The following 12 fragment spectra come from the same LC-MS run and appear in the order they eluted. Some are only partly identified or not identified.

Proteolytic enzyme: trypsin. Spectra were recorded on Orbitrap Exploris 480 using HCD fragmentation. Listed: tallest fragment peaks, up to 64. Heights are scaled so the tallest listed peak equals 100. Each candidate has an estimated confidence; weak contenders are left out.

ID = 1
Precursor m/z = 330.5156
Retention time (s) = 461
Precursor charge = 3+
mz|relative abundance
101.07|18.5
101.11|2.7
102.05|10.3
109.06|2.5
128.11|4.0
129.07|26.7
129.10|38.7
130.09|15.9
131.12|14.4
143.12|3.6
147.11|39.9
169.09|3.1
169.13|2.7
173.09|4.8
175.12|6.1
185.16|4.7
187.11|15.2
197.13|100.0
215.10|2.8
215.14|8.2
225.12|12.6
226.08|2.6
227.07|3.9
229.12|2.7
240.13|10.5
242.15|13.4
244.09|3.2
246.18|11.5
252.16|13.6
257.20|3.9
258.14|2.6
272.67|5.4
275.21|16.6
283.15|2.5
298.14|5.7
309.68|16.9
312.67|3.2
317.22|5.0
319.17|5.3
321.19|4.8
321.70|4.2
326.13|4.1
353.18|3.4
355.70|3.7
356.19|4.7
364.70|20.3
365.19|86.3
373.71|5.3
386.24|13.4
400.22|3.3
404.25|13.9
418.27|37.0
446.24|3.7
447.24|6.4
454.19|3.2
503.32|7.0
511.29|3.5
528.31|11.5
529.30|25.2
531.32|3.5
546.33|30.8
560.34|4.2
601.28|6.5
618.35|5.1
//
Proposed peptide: EIQDVEKK with an M+1 precursor
Conf.: 99%
Assigned peaks: 101.07 = immonium Q; 101.11 = immonium K; 102.05 = a(1); 129.10 = y(1)-H2O; 130.09 = y(1)-NH3; 147.11 = y(1); 215.14 = a(2); 225.12 = b(2)-H2O; 252.16 = y(4) 2+; 257.20 = y(2)-H2O; 275.21 = y(2); 309.68 = y(5) 2+; 353.18 = b(3)-H2O; 364.70 = y(6)-H2O 2+; 365.19 = y(6)-NH3 2+; 373.71 = y(6) 2+; 386.24 = y(3)-H2O; 404.25 = y(3); 503.32 = y(4); 618.35 = y(5)

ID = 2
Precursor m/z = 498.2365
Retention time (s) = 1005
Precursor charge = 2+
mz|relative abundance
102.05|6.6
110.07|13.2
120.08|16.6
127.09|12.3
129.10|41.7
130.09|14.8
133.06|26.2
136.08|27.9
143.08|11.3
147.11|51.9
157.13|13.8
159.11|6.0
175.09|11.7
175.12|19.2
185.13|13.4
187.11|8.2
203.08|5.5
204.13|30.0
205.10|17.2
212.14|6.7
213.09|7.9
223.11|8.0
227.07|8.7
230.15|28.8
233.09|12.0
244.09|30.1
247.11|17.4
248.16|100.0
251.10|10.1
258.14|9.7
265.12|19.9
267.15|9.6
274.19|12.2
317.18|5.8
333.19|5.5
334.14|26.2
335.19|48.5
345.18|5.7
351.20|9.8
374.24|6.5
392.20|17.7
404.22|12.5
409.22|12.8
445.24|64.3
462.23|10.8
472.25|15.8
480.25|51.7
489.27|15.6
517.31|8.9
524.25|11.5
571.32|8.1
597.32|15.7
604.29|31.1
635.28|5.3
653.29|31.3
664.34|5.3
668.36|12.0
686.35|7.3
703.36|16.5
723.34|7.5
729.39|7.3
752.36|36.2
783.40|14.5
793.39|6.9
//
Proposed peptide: AMEM[Oxidation]IAASR
Conf.: 45%
Also possible: AMEM[Oxidation]ISAAR (confidence 45%)
Assigned peaks under the best match: 102.05 = immonium E; 175.09 = a(2); 175.12 = y(1); 203.08 = b(2); 333.19 = y(3); 404.22 = y(4); 517.31 = y(5); 664.34 = y(6); 729.39 = y(7)-CH4SO; 793.39 = y(7)

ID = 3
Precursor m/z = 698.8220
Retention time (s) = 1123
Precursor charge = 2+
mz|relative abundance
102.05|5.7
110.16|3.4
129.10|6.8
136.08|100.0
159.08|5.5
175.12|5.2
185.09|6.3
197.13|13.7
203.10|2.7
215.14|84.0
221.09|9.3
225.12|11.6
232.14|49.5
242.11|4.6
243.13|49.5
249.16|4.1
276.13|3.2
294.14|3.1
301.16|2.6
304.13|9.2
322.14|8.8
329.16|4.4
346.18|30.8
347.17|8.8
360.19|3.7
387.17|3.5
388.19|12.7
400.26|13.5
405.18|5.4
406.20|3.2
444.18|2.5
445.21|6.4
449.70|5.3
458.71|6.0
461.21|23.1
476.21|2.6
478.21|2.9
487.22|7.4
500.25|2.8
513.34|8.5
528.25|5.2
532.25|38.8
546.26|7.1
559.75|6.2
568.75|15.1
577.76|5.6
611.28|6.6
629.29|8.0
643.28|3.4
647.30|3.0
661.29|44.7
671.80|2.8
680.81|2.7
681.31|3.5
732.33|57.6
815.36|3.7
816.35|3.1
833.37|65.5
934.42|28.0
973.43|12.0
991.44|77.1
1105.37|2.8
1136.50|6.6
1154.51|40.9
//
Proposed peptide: ELYGTTAEANN[Deamidated]GR
Conf.: 70%
Also possible: ELYGTTAEAN[Deamidated]NGR (confidence 30%)
Assigned peaks under the best match: 102.05 = a(1); 136.08 = immonium Y; 159.08 = int(GT); 175.12 = y(1); 185.09 = int(TT-H2O); 203.10 = int(TT); 215.14 = a(2); 221.09 = int(YG); 225.12 = b(2)-H2O; 232.14 = y(2); 243.13 = b(2); 322.14 = y(6)-H2O 2+; 329.16 = y(3)-H2O; 347.17 = y(3); 388.19 = b(3)-H2O; 406.20 = b(3); 444.18 = y(4)-NH3; 445.21 = b(4)-H2O; 458.71 = y(9)-H2O 2+; 461.21 = y(4); 487.22 = y(10)-H2O 2+; 532.25 = y(5); 546.26 = b(5)-H2O; 568.75 = y(11)-H2O 2+; 577.76 = y(11) 2+; 643.28 = y(6)-H2O; 647.30 = b(6)-H2O; 661.29 = y(6); 732.33 = y(7); 815.36 = y(8)-H2O; 816.35 = y(8)-NH3; 833.37 = y(8); 934.42 = y(9); 973.43 = y(10)-H2O; 991.44 = y(10); 1136.50 = y(11)-H2O; 1154.51 = y(11)

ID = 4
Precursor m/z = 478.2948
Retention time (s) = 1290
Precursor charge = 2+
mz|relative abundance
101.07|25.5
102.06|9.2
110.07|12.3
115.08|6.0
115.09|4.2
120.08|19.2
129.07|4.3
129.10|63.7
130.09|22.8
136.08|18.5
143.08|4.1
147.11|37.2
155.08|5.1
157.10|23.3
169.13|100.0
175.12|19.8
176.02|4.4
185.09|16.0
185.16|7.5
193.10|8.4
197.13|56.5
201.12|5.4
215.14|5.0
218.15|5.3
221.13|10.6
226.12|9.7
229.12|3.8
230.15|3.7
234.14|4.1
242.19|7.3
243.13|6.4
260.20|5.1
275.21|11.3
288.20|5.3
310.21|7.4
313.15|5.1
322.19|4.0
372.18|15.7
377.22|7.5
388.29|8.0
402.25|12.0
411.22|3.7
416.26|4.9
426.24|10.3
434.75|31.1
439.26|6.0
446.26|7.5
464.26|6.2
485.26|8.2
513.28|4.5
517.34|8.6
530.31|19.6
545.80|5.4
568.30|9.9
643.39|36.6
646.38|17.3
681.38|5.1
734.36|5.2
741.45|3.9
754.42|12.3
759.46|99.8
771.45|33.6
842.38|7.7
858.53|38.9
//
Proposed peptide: PVLEELKK
Conf.: 99%
Assigned peaks: 102.06 = immonium E; 129.10 = y(1)-H2O; 130.09 = y(1)-NH3; 147.11 = y(1); 169.13 = a(2); 197.13 = b(2); 215.14 = int(LE-CO); 242.19 = int(LK); 243.13 = int(LE); 275.21 = y(2); 310.21 = b(3); 372.18 = int(LEE); 388.29 = y(3); 439.26 = b(4); 485.26 = int(LEEL); 517.34 = y(4); 568.30 = b(5); 646.38 = y(5); 681.38 = b(6); 741.45 = y(6)-H2O; 759.46 = y(6); 858.53 = y(7)

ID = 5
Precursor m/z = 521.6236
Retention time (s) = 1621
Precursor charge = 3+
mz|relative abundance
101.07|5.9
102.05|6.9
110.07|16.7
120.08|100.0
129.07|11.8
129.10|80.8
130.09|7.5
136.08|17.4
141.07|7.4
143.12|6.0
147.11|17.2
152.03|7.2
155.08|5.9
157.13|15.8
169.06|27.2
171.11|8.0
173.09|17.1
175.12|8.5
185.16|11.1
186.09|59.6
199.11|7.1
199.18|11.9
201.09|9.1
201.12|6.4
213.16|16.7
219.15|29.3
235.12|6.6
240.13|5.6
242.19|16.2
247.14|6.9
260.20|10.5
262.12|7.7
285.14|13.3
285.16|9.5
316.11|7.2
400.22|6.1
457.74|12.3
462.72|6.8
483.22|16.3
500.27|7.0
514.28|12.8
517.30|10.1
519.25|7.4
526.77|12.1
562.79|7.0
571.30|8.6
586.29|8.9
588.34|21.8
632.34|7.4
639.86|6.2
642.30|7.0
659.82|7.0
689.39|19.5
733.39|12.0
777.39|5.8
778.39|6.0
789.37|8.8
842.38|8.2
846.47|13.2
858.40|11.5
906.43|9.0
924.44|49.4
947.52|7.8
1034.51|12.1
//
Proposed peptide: GQVIIKPGSVTPHTE
Conf.: 80%
Also possible: something unlisted (confidence 20%)
Assigned peaks: 101.07 = immonium Q; 102.05 = immonium E; 110.07 = immonium H; 169.06 = b(2)-NH3; 186.09 = b(2); 285.16 = b(3); 462.72 = y(9) 2+; 483.22 = y(4); 526.77 = y(10) 2+; 639.86 = y(12) 2+; 689.39 = y(13) 2+; 906.43 = y(9)-H2O; 924.44 = y(9)

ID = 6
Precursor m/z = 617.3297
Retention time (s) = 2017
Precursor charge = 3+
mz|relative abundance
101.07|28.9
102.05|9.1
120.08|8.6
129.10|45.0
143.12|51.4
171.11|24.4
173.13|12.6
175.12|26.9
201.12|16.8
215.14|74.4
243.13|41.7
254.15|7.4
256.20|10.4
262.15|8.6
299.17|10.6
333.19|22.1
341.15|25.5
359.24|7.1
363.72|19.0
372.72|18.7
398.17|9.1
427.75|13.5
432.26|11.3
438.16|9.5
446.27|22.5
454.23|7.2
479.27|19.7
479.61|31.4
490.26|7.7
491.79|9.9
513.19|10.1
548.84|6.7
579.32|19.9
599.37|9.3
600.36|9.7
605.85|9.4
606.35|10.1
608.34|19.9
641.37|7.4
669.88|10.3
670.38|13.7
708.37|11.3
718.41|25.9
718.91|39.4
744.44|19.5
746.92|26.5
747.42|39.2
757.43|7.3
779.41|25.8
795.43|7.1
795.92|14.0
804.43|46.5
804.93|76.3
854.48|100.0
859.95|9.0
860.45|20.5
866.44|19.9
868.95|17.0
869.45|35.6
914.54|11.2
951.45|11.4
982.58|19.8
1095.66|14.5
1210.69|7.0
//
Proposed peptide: IEN[Deamidated]GPGADIKPGNNLALR
Conf.: 90%
Assigned peaks: 102.05 = immonium E; 175.12 = y(1); 215.14 = a(2); 243.13 = b(2); 299.17 = int(NLA); 341.15 = int(PGAD); 359.24 = y(3); 427.75 = y(8) 2+; 454.23 = int(PGADI); 491.79 = y(9) 2+; 605.85 = y(11) 2+; 606.35 = y(11) 2+ iso1; 641.37 = y(12) 2+; 669.88 = y(13) 2+; 670.38 = y(13) 2+ iso1; 718.41 = y(14) 2+; 718.91 = y(14) 2+ iso1; 746.92 = y(15) 2+; 747.42 = y(15) 2+ iso1; 757.43 = y(7); 795.43 = y(16)-H2O 2+; 795.92 = y(16)-NH3 2+; 804.43 = y(16) 2+; 804.93 = y(16) 2+ iso1; 854.48 = y(8); 859.95 = y(17)-H2O 2+; 868.95 = y(17) 2+; 982.58 = y(9); 1095.66 = y(10); 1210.69 = y(11)

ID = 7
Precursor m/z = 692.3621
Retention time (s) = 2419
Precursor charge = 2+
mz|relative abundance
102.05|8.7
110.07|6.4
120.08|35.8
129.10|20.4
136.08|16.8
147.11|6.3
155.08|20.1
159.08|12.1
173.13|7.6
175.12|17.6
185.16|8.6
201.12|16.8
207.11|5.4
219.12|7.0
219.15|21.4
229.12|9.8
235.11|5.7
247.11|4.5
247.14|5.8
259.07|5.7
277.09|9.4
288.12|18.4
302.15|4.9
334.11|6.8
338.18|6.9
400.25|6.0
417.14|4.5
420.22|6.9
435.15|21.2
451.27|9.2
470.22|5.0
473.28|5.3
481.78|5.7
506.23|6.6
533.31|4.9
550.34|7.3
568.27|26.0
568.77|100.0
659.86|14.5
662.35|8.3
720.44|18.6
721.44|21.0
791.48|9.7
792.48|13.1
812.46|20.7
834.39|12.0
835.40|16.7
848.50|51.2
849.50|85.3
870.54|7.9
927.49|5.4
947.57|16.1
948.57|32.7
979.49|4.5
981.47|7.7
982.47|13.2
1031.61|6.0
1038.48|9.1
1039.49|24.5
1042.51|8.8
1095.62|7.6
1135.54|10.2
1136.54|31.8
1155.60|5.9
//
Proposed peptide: TGEM[Oxidation]VGAGLVLYR with an M+2 precursor
Conf.: 99%
Assigned peaks: 102.05 = immonium E; 136.08 = immonium Y; 159.08 = b(2); 175.12 = y(1); 288.12 = b(3); 334.11 = int(GEM[Oxidation]); 338.18 = y(2); 417.14 = b(4)-H2O; 435.15 = b(4); 451.27 = y(3); 470.22 = b(5)-CH4SO; 533.31 = y(4)-NH3; 550.34 = y(4); 720.44 = y(6); 721.44 = y(6) iso1; 791.48 = y(7); 792.48 = y(7) iso1; 848.50 = y(8); 849.50 = y(8) iso1; 947.57 = y(9); 948.57 = y(9) iso1

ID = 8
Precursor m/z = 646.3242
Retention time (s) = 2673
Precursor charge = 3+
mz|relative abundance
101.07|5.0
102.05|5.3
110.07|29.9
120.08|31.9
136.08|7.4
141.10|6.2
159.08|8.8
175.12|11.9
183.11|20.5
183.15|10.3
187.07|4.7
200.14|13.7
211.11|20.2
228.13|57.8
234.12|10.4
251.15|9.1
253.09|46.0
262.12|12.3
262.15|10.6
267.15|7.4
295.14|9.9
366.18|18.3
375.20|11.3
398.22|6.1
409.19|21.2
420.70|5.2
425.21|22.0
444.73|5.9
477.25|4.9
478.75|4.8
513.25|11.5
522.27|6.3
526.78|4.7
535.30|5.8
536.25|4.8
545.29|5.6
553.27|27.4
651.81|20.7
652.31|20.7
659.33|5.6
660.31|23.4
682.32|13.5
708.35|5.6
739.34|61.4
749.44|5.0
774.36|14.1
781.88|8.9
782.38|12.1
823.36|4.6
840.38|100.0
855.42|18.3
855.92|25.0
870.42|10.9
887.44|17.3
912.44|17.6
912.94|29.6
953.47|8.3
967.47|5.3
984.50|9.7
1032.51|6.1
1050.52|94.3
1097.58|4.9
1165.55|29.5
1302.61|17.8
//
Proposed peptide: INFFIHDPITGEQYSR
Conf.: 99%
Assigned peaks: 101.07 = immonium Q; 102.05 = immonium E; 110.07 = immonium H; 120.08 = immonium F; 136.08 = immonium Y; 159.08 = int(TG); 175.12 = y(1); 187.07 = int(GE); 200.14 = a(2); 211.11 = b(2)-NH3; 228.13 = b(2); 234.12 = int(NF-CO); 251.15 = int(IH); 253.09 = int(HD); 262.12 = int(NF); 262.15 = y(2); 267.15 = int(FF-CO); 295.14 = int(FF); 366.18 = int(IHD); 375.20 = b(3); 398.22 = int(FIH); 409.19 = int(NFF); 420.70 = y(7) 2+; 425.21 = y(3); 513.25 = int(FIHD); 522.27 = b(4); 536.25 = y(4)-NH3; 545.29 = int(FFIH); 553.27 = y(4); 651.81 = y(11) 2+; 652.31 = y(11) 2+ iso1; 682.32 = y(5); 708.35 = y(12) 2+; 739.34 = y(6); 781.88 = y(13) 2+; 782.38 = y(13) 2+ iso1; 823.36 = y(7)-NH3; 840.38 = y(7); 855.42 = y(14) 2+; 855.92 = y(14) 2+ iso1; 870.42 = b(7)-NH3; 887.44 = b(7); 912.44 = y(15) 2+; 912.94 = y(15) 2+ iso1; 953.47 = y(8); 967.47 = b(8)-NH3; 984.50 = b(8); 1032.51 = y(9)-H2O; 1050.52 = y(9); 1097.58 = b(9); 1165.55 = y(10); 1302.61 = y(11)

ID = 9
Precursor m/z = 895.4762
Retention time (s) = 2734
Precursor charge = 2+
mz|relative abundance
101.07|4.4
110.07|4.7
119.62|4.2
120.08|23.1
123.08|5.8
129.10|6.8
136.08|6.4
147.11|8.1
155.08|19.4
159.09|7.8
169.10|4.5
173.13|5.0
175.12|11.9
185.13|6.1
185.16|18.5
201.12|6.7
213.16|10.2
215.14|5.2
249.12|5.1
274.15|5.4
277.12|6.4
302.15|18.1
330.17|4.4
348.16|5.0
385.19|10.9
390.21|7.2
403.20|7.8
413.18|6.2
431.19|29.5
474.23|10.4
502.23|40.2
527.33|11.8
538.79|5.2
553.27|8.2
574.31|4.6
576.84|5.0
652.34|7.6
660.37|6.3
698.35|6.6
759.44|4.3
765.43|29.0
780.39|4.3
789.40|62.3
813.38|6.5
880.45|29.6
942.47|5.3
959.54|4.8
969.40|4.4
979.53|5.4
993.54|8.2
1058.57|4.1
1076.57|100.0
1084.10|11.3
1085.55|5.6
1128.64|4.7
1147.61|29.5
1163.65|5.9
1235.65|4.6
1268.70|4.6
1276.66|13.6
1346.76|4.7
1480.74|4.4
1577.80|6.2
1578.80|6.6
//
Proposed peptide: LVPGFEAPVN[Deamidated]LVYSQR
Conf.: 99%
Assigned peaks: 101.07 = immonium Q; 120.08 = immonium F; 136.08 = immonium Y; 155.08 = int(PG); 169.10 = int(AP); 175.12 = y(1); 185.16 = a(2); 213.16 = b(2); 249.12 = int(FE-CO); 277.12 = int(FE); 302.15 = int(PGF); 348.16 = int(FEA); 390.21 = y(3); 431.19 = int(PGFE); 502.23 = int(PGFEA); 538.79 = y(9) 2+; 553.27 = y(4); 574.31 = y(10) 2+; 652.34 = y(5); 765.43 = y(6); 780.39 = y(14)-H2O 2+; 789.40 = y(14) 2+; 880.45 = y(7); 979.53 = y(8); 1058.57 = y(9)-H2O; 1076.57 = y(9); 1147.61 = y(10); 1276.66 = y(11); 1480.74 = y(13); 1577.80 = y(14); 1578.80 = y(14) iso1

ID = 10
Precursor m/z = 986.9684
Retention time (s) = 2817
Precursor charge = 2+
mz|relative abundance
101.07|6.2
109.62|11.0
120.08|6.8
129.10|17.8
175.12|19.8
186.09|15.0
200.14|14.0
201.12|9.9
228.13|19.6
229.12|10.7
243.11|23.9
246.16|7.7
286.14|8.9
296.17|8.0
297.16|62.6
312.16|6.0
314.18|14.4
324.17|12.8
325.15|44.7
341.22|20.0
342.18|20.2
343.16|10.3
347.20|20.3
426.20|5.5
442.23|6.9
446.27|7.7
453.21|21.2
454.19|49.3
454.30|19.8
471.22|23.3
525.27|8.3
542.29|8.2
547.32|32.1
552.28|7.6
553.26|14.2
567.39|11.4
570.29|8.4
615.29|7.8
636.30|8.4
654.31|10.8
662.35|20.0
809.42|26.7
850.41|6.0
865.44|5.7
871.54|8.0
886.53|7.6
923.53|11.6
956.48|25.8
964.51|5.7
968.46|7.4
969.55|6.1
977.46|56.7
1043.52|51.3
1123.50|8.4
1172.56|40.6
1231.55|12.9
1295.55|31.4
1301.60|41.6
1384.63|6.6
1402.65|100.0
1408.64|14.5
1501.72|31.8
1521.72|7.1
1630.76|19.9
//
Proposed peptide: QGGVEVTEESFFDTVTAR with an M+1 precursor
Conf.: 99%
Assigned peaks: 101.07 = a(1); 120.08 = immonium F; 175.12 = y(1); 186.09 = b(2); 201.12 = int(VT); 229.12 = int(VE); 243.11 = b(3); 246.16 = y(2); 286.14 = int(GVE); 314.18 = a(4); 324.17 = b(4)-H2O; 325.15 = b(4)-NH3; 342.18 = b(4); 343.16 = int(GGVE); 347.20 = y(3); 446.27 = y(4); 453.21 = b(5)-H2O; 454.19 = b(5)-NH3; 471.22 = b(5); 542.29 = a(6); 547.32 = y(5); 552.28 = b(6)-H2O; 553.26 = b(6)-NH3; 570.29 = b(6); 654.31 = b(7)-NH3; 662.35 = y(6); 809.42 = y(7); 956.48 = y(8); 977.46 = p-H2O 2+; 1043.52 = y(9); 1172.56 = y(10); 1301.60 = y(11); 1384.63 = y(12)-H2O; 1402.65 = y(12); 1501.72 = y(13); 1630.76 = y(14)

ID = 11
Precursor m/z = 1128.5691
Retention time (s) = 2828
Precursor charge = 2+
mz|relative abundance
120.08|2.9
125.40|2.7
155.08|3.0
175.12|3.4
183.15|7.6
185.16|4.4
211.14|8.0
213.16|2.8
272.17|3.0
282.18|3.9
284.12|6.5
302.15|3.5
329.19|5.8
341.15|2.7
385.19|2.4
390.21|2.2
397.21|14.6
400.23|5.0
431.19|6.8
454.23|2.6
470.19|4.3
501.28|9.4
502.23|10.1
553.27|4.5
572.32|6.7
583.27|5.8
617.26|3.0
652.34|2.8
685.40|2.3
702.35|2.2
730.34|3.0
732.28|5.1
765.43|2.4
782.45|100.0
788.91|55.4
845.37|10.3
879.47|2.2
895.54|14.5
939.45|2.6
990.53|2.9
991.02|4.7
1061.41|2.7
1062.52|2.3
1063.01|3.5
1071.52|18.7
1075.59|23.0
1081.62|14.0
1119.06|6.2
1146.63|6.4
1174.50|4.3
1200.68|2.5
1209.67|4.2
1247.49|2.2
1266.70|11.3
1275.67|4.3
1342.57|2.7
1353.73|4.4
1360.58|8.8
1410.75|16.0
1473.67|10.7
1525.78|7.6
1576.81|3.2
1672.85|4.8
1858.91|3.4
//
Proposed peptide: LPADGEFDGSGQWIPLATAGPR with an M+1 precursor
Conf.: 90%
Assigned peaks: 120.08 = immonium F; 155.08 = int(GP); 175.12 = y(1); 183.15 = a(2); 211.14 = b(2); 272.17 = y(2); 282.18 = b(3); 284.12 = int(PAD); 329.19 = y(3); 341.15 = int(PADG); 397.21 = b(4); 400.23 = y(4); 454.23 = b(5); 470.19 = int(PADGE); 501.28 = y(5); 572.32 = y(6); 583.27 = b(6); 617.26 = int(PADGEF); 685.40 = y(7); 702.35 = a(7); 730.34 = b(7); 765.43 = y(8)-NH3; 782.45 = y(8); 845.37 = b(8); 895.54 = y(9); 1063.01 = y(21)-NH3 2+; 1071.52 = y(21) 2+; 1081.62 = y(10); 1119.06 = p-H2O 2+; 1174.50 = b(12); 1209.67 = y(11); 1266.70 = y(12); 1342.57 = b(13)-H2O; 1353.73 = y(13); 1360.58 = b(13); 1410.75 = y(14); 1473.67 = b(14); 1525.78 = y(15); 1672.85 = y(16); 1858.91 = y(18)

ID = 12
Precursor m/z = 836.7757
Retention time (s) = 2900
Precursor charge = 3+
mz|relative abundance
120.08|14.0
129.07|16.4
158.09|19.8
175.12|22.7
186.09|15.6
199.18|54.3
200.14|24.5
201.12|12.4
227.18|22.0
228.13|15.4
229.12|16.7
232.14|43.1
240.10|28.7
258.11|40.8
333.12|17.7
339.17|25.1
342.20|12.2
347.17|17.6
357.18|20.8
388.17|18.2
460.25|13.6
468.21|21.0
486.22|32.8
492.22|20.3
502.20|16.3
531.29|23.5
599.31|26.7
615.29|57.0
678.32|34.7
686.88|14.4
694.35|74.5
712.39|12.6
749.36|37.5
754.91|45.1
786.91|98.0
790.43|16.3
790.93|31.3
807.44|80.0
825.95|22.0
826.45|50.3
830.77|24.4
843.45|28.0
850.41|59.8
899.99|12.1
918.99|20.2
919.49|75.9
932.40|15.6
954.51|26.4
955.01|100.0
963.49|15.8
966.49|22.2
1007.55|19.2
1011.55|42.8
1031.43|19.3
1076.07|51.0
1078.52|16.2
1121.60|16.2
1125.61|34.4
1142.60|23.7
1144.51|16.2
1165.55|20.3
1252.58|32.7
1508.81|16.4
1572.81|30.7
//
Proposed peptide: EQVEIAWAAHGLSVVVVEEERR with an M+2 precursor
Conf.: 90%
Assigned peaks: 158.09 = y(1)-NH3; 175.12 = y(1); 240.10 = b(2)-H2O; 258.11 = b(2); 339.17 = b(3)-H2O; 342.20 = int(VEI); 357.18 = b(3); 468.21 = b(4)-H2O; 486.22 = b(4); 599.31 = b(5); 754.91 = y(13) 2+; 786.91 = b(15)-H2O 2+; 790.43 = y(14) 2+; 790.93 = y(14) 2+ iso1; 825.95 = y(15) 2+; 826.45 = y(15) 2+ iso1; 918.99 = y(16) 2+; 919.49 = y(16) 2+ iso1; 954.51 = y(17) 2+; 955.01 = y(17) 2+ iso1; 1508.81 = y(13); 1572.81 = b(15)-H2O